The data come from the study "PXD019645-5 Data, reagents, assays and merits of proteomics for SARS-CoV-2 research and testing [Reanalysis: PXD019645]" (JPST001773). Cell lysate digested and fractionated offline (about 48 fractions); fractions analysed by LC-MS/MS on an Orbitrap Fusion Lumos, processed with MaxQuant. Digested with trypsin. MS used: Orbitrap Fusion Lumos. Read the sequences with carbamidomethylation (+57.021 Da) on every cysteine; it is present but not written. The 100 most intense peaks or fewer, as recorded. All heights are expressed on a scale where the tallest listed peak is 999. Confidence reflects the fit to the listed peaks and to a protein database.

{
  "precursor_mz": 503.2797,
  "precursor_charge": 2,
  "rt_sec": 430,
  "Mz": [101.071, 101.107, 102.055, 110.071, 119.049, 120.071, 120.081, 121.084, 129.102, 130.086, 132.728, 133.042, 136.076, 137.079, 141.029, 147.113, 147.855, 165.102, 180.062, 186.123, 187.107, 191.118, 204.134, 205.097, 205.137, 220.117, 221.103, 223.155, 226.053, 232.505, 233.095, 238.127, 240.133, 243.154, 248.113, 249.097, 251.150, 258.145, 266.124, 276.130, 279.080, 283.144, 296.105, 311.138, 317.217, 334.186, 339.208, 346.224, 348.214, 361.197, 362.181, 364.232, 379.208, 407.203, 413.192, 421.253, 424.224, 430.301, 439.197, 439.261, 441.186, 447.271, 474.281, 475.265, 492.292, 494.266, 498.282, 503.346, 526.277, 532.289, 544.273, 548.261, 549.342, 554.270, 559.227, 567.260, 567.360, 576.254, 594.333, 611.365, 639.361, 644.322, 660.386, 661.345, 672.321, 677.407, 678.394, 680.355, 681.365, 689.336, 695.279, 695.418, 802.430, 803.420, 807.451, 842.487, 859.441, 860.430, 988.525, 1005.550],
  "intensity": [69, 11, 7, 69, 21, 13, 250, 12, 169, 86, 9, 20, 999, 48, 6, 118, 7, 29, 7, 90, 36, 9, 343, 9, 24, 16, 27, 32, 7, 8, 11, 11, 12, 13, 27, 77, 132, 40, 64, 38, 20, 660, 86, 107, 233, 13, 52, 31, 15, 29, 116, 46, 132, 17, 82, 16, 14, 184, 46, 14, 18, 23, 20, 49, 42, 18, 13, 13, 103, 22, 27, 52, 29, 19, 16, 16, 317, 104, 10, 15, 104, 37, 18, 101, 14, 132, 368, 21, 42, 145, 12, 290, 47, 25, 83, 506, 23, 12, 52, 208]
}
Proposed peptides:
#1 YFQHLLGK, probability 0.99
Modified residues: none; Calculated mass: 1004.5444 Da; Precursor error: +0.5 ppm; Neutral mass: 1004.545 Da
Peak labels:
Y immonium 136.076
a2 283.144
y7 842.487
y6-NH3 678.394
y2 204.134
y5 567.360
y6 695.418
F immonium 120.081
y3 317.217
parent 1005.550
y4 430.301
y1-H2O 129.102
b5 689.336
internal-QHL 379.208
internal-HL 251.150
y1 147.113
b2 311.138
b4 576.254
internal-FQHL 526.277
a5 661.345
y2-H2O 186.123
y1-NH3 130.086
internal-FQH 413.192
Q immonium 101.071
H immonium 110.071
internal-QH 266.124
a4 548.261
Y immonium isotope 137.079
b6 802.430
b3 439.197
internal-HLL 364.232
internal-QHLL 492.292
y2-NH3 187.107
internal-HL-CO 223.155
y2 isotope 205.137
b7 859.441
internal-HLLG 421.253
b4-NH3 559.227
y6++ 348.214
F immonium isotope 121.084
internal-QH-CO 238.127
K immonium 101.107